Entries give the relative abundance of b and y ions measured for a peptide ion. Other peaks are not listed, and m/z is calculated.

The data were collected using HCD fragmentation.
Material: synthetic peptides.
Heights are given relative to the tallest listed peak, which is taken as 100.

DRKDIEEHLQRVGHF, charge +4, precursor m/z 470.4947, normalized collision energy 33
166.086:100.0 [y1] / 200.619:1.0 [b3++] / 258.132:22.0 [b4++] / 272.135:4.0 [b2] / 303.145:5.0 [y2] /
314.674:5.0 [b5++] / 331.851:11.0 [y8+++] / 360.167:4.0 [y3] / 372.201:3.0 [y6++] / 374.865:5.0 [y9+++] /
379.196:5.0 [b6++] / 400.230:8.0 [b3] / 417.879:1.0 [y10+++] / 428.743:13.0 [y7++] / 443.717:2.0 [b7++] /
455.574:7.0 [y11+++] / 459.235:4.0 [y4] / 474.248:5.0 [b11+++] / 497.272:20.0 [y8++] / 507.271:1.0 [b12+++] /
512.246:12.0 [b8++] / 515.257:26.0 [b4] / 526.278:11.0 [b13+++] / 561.794:11.0 [y9++] / 568.788:4.0 [b9++] /
571.964:16.0 [b14+++] / 615.336:2.0 [y5] / 626.315:12.0 [y10++] / 628.341:2.0 [b5] / 682.857:2.0 [y11++] /
710.868:1.0 [b11++] / 740.371:1.0 [y12++] / 743.395:6.0 [y6] / 757.384:5.0 [b6] / 788.913:8.0 [b13++] /
856.479:5.0 [y7] / 886.427:3.0 [b7]

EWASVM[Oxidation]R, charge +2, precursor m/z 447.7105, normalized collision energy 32
175.119:26.8 [y1] / 254.631:2.8 [y4++] / 290.150:4.2 [y5++] / 316.129:5.6 [b2] / 322.154:25.3 [y2] /
421.223:32.4 [y3] / 508.255:85.9 [y4] / 579.292:100.0 [y5] / 765.371:2.8 [y6]

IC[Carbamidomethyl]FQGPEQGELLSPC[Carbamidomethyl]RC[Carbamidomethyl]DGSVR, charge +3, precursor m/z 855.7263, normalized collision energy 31
175.119:9.0 [y1] / 274.122:36.0 [b2] / 418.241:23.0 [y4] / 421.190:5.0 [b3] / 533.268:2.0 [y5] /
553.745:5.0 [y9++] / 597.261:7.0 [y10++] / 606.270:2.0 [b5] / 653.803:4.0 [y11++] / 710.345:10.0 [y12++] /
774.867:2.0 [y13++] / 803.377:16.0 [y14++] / 867.406:14.0 [y15++] / 931.928:4.0 [y16++] / 980.454:47.0 [y17++] /
1008.965:100.0 [y18++] / 1072.994:23.0 [y19++] / 1146.528:57.0 [y20++] / 1226.544:7.0 [y21++]

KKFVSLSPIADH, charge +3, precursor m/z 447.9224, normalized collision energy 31
129.102:26.0 [b2++] / 156.077:73.0 [y1] / 228.116:1.0 [y4++] / 257.197:5.0 [b2] / 271.104:32.0 [y2] /
276.642:100.0 [y5++] / 320.158:15.0 [y6++] / 342.141:56.0 [y3] / 352.229:3.0 [b6++] / 395.745:4.0 [b7++] /
404.266:2.0 [b3] / 444.271:4.0 [b8++] / 455.225:36.0 [y4] / 503.334:5.0 [b4] / 543.285:2.0 [y10++] /
552.278:78.0 [y5] / 590.366:15.0 [b5] / 607.332:2.0 [y11++] / 639.310:19.0 [y6] / 703.450:10.0 [b6] /
752.394:2.0 [y7] / 790.482:10.0 [b7]

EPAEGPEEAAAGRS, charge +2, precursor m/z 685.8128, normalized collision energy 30
227.103:13.0 [b2] / 298.140:7.0 [b3] / 319.172:33.0 [y3] / 390.210:32.0 [y4] / 427.182:13.0 [b4] /
444.215:27.0 [y9++] / 461.247:38.0 [y5] / 472.725:18.0 [y10++] / 484.204:8.0 [b5] / 532.284:43.0 [y6] /
537.247:7.0 [y11++] / 572.765:4.0 [y12++] / 621.291:23.0 [y13++] / 661.326:32.0 [y7] / 790.369:10.0 [y8] /
887.422:72.0 [y9] / 944.443:100.0 [y10] / 1073.486:18.0 [y11] / 1144.523:19.0 [y12]

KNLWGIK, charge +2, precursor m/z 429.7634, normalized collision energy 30
147.113:56.0 [y1] / 243.145:6.0 [b2] / 260.197:9.0 [y2] / 300.169:5.0 [b5++] / 317.218:31.0 [y3] /
356.229:6.0 [b3] / 503.298:34.0 [y4] / 542.309:2.0 [b4] / 599.330:15.0 [b5] / 616.382:32.0 [y5] /
712.414:11.0 [b6] / 730.425:100.0 [y6]